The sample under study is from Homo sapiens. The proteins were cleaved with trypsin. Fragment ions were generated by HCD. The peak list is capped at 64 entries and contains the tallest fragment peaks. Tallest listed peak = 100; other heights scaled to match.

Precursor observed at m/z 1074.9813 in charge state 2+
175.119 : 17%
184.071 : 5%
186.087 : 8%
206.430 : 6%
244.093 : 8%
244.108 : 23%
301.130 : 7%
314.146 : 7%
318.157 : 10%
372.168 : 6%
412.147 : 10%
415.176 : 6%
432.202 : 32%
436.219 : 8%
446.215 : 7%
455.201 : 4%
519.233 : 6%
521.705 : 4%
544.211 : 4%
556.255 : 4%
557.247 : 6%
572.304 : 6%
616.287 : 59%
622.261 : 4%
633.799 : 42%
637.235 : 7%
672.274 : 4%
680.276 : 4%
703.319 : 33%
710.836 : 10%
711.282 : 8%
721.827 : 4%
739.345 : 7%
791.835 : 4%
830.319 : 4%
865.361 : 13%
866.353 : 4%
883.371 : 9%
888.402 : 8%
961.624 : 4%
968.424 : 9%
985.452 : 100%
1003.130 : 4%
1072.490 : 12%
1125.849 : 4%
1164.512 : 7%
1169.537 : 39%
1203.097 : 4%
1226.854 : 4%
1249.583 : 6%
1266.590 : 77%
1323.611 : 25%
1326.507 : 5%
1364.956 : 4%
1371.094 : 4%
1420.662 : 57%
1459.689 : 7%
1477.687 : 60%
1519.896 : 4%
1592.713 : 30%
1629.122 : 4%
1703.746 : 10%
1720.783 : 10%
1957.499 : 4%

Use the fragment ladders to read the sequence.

With m/z 1074.9813 and charge 2+, the precursor has a neutral mass of 2147.948 Da.

Here is the y series, read from the C-terminus and starting from water plus a proton (19.018):
y1 175.119: +156.101 = R
y3 432.202: +257.083 = a gap consistent with C(+57.02) + P, or E + Q
y4 519.233: +87.031 = S
y5 616.287: +97.054 = P
y6 703.319: +87.032 = S
y8 888.402: +185.083 = a gap consistent with A + N, or G + Q
y9 985.452: +97.050 = P
y10 1072.490: +87.038 = S
y11 1169.537: +97.047 = P
y12 1266.590: +97.053 = P
y13 1323.611: +57.021 = G
y14 1420.662: +97.051 = P
y15 1477.687: +57.025 = G
y16 1592.713: +115.026 = D
y17 1720.783: +128.070 = Q
From the last y ion to the whole peptide (MH+): 428.17 = a gap, not read here

Series: b; read from: N-terminus; start: a proton (1.007):
b2 244.108: +243.101 = a gap consistent with D + Q, or E + N, or G + W
b3 301.130: +57.022 = G
b5 557.247: +256.117 = a mass that would fit Q + Q
b6 672.274: +115.027 = D
b(n) 883.371: +211.097 = a gap consistent with N + P
b(n) 1164.512: +281.141 = a gap, not read here

Given the precursor mass, the b ion at 301.130 and the y ion at 1720.783 break bonds that are 128.05 apart: Q

Reading, N- to C-terminus: (243.101 Da)GQQDGPGPPSP(185.083 Da)SPS(257.083 Da)R (unresolved stretches are given as masses).

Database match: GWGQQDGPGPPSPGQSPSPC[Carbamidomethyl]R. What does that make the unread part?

243.101: GW, 243.101 by calculation
185.083: GQ, 185.080 by calculation
257.083: PC[Carbamidomethyl], 257.083 by calculation
Whole peptide: calculated 2147.944 Da, measured 2147.948.

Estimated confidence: near certain, 99%
Fragment annotation:
- y1, 175.119
- internal-GQ, 186.087
- internal-QD, 244.093
- b2, 244.108
- b3, 301.130
- internal-GQQ, 314.146
- internal-WGQ, 372.168
- y3-NH3, 415.176
- y3, 432.202
- internal-PGPPS, 436.219
- y4, 519.233
- b5, 557.247
- y5, 616.287
- y12++, 633.799
- b6, 672.274
- y6, 703.319
- y14++, 710.836
- b7-H2O, 711.282
- y15++, 739.345
- b9-H2O, 865.361
- b9, 883.371
- y8, 888.402
- y9-NH3, 968.424
- y9, 985.452
- y10, 1072.490
- b12, 1164.512
- y11, 1169.537
- y12, 1266.590
- y13, 1323.611
- y14, 1420.662
- y15, 1477.687
- y16, 1592.713
- y17-NH3, 1703.746
- y17, 1720.783